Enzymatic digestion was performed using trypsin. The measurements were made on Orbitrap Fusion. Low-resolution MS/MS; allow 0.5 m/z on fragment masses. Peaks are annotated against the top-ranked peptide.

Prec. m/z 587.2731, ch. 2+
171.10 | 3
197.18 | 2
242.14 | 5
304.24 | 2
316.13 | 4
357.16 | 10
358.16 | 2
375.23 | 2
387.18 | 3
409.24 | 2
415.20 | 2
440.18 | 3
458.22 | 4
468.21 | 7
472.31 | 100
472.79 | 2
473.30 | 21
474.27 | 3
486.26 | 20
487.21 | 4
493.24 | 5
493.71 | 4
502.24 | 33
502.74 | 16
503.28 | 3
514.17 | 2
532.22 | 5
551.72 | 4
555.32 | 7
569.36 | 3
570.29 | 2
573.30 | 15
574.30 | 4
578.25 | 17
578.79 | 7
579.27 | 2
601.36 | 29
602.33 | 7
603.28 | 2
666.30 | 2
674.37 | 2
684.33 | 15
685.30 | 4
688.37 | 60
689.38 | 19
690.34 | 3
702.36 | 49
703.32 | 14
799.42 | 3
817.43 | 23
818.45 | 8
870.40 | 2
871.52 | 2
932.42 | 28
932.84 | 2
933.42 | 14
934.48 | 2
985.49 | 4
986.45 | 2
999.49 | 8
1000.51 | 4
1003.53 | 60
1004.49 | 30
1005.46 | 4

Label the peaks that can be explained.
171.10	b2
242.14	b3
304.24	y2
357.16	b4
375.23	y3
409.24	y7^2+
468.21	b5-18
472.31	y4
486.26	b5
487.21	b5 13C
502.24	y9^2+
555.32	b6-18
573.30	b6
574.30	b6 13C
578.25	p-18^2+
601.36	y5
602.33	y5 13C
674.37	a7
684.33	b7-18
685.30	b7-18 13C
688.37	y6
689.38	y6 13C
702.36	b7
703.32	b7 13C
817.43	y7
818.45	y7 13C
870.40	b9
932.42	y8
985.49	y9-18
999.49	b10
1000.51	b10 13C
1003.53	y9
1004.49	y9 13C

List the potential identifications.
AVADESEPAER [confident]

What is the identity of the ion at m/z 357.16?
m/z 357.16, ion b4, the first 4 residues (AVAD), charge 1+.

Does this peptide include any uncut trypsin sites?
None present.

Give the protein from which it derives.
Response regulator receiver and ANTAR domain protein (Blon_1744, B7GSY9, Bifidobacterium longum), residues 25 to 35.

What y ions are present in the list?
y2, y3, y4, y5, y6, y7, y8 and y9.